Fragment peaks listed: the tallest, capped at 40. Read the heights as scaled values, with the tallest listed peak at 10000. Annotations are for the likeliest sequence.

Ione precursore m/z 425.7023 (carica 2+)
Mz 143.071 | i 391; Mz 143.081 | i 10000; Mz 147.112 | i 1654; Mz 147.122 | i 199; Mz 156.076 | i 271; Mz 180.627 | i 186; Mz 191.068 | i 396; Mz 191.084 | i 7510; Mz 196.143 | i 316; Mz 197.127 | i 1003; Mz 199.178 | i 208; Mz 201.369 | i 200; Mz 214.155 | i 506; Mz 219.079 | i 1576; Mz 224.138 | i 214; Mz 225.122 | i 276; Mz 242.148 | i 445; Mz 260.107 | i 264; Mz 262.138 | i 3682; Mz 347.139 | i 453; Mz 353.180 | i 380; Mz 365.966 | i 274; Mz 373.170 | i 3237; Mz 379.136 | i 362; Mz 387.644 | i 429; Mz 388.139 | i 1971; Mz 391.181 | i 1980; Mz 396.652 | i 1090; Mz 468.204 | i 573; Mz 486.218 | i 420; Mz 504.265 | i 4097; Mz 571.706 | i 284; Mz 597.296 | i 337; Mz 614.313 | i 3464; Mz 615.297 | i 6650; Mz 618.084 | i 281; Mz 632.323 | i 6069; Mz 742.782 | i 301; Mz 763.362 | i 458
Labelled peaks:
147.112	y1 +K
262.138	y2 +D
391.181	y3 +E
504.265	y4 +I
632.323	y5 +Q
763.362	y6 +M
219.079	b2 +SM
347.139	b3 +Q
373.170	y3-H2O
614.313	y5-H2O
615.297	y5-NH3
191.084	a2
214.155	int(QI-CO)
242.148	int(QI)
260.107	int(MQ)
486.218	int(QIED)
Rank 1: SMQIEDK
Chance of being right: 0.99
Calculated monoisotopic mass: 849.3902 Da | Precursor error: -0.2 ppm | Intensity explained: 68% | Source protein: Methylcrotonoyl-CoA carboxylase subunit alpha, mitochondrial (MCCC1, Q96RQ3) | Protein positions: 575-581

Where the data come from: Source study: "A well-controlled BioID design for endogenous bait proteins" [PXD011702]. Species sampled: Homo sapiens. Conditions of this sample: strain: HCT116; material: cells; treatment: doxorubicin and biotin; dose: doxorubicin 1 µM; biotin 50 µM; time: 24 h; medium: McCoy's 5A with dialyzed FBS; extract: streptavidin enrichment of biotinylated proteins. Digested with trypsin. Acquired on Q Exactive. The peak lists were processed by MaxQuant, which moves fragments of known charge to their 1+ m/z.